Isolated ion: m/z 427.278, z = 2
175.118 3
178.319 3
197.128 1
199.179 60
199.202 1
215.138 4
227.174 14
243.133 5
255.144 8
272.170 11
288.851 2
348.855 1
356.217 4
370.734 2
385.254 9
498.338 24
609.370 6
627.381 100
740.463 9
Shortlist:
  LIEIIPR 80%
  ILELLPR 15%
The sequence fits with Ile and with Leu.
Observed mass: 852.541 Da
Peak identities for the leading candidate:
y1: 175.118
a2: 199.179
int. IE-CO: 215.138
b2: 227.174
int. IE: 243.133
y2-NH3: 255.144
y2: 272.170
b3: 356.217
y6++: 370.734
y3: 385.254
y4: 498.338
y5-H2O: 609.370
y5: 627.381
y6: 740.463

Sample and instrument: Species in the dataset: Yarrowia lipolytica and Rhodotorula toruloides. Conditions of this sample: strain: IFO0880; material: cells; method: label-free data-dependent acquisition, Orbitrap Fusion Lumos. The enzyme used for digestion was trypsin. Fragmentation used: HCD.